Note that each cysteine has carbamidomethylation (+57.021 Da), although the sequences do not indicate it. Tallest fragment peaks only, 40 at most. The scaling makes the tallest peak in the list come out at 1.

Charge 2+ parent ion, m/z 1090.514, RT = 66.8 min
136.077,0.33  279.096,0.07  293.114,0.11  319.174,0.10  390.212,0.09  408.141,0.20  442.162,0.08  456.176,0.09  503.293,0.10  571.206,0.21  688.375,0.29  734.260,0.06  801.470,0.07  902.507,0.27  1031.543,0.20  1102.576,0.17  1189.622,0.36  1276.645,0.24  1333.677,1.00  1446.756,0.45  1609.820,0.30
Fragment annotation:
m/z 1333.68: y14
m/z 1446.76: y15
m/z 1189.62: y12
m/z 136.08: imm(Y)
m/z 1609.82: y16
m/z 688.38: y7
m/z 902.51: y9
m/z 1276.65: y13
m/z 571.21: b4
m/z 1031.54: y10
m/z 408.14: internal DYE
m/z 1102.58: y11
m/z 293.11: internal YE
m/z 503.29: y5
m/z 319.17: y3
m/z 390.21: y4
m/z 456.18: internal YEY
m/z 442.16: b3
m/z 279.10: b2
m/z 801.47: y8
m/z 734.26: b5
Potential peptides:
* YDYEYLGSSAETLGQLASGR (99%)
Modified residues: none
Calculated mass: 2179.0069 Da
Share of listed intensity explained: 100%
Bonds covered: 15 of 19
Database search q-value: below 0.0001
Measured neutral mass: 2179.013 Da
Residues whose order the peaks leave open: Y1-D2, G14-Q15, S18-R20

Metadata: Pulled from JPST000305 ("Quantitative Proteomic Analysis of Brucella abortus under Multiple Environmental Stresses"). Sample from Brucella abortus. Recorded for this sample: strain: 104-M; material: cells. The sample was digested using trypsin. The instrument was Q Exactive.